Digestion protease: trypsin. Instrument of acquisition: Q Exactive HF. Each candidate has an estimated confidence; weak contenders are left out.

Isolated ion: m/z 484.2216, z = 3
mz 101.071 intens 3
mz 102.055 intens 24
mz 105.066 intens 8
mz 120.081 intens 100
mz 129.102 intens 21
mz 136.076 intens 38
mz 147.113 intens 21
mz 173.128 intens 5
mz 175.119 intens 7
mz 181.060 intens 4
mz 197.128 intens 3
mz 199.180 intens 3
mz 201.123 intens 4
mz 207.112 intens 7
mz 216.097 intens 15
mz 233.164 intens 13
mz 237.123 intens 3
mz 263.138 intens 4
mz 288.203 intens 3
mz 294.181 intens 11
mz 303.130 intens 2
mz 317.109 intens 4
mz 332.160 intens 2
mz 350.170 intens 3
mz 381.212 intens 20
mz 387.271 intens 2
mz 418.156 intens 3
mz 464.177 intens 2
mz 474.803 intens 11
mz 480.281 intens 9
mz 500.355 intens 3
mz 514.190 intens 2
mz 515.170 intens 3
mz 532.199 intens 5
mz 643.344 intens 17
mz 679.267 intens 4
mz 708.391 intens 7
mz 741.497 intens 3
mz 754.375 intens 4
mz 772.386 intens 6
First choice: SQSDNFEYVSFK, probability 0.99
Mods: none
Elemental formula: C65H91N15O23
Precursor mass error: +1.2 ppm
Order not shown by the fragments: S1-Q2
What each peak is:
mz 101.071 intens 3 [imm. Q]
mz 102.055 intens 24 [imm. E]
mz 105.066 intens 8 [none]
mz 120.081 intens 100 [imm. F]
mz 129.102 intens 21 [y1-H2O]
mz 136.076 intens 38 [imm. Y]
mz 147.113 intens 21 [y1]
mz 173.128 intens 5 [none]
mz 175.119 intens 7 [none]
mz 181.060 intens 4 [none]
mz 197.128 intens 3 [none]
mz 199.180 intens 3 [none]
mz 201.123 intens 4 [none]
mz 207.112 intens 7 [none]
mz 216.097 intens 15 [b2]
mz 233.164 intens 13 [none]
mz 237.123 intens 3 [none]
mz 263.138 intens 4 [int YV]
mz 288.203 intens 3 [none]
mz 294.181 intens 11 [y2]
mz 303.130 intens 2 [b3]
mz 317.109 intens 4 [int SDN]
mz 332.160 intens 2 [int YVS-H2O]
mz 350.170 intens 3 [int YVS]
mz 381.212 intens 20 [y3]
mz 387.271 intens 2 [none]
mz 418.156 intens 3 [b4]
mz 464.177 intens 2 [int SDNF]
mz 474.803 intens 11 [none]
mz 480.281 intens 9 [y4]
mz 500.355 intens 3 [none]
mz 514.190 intens 2 [b5-H2O]
mz 515.170 intens 3 [b5-NH3]
mz 532.199 intens 5 [b5]
mz 643.344 intens 17 [y5]
mz 679.267 intens 4 [b6]
mz 708.391 intens 7 [none]
mz 741.497 intens 3 [none]
mz 754.375 intens 4 [y6-H2O]
mz 772.386 intens 6 [y6]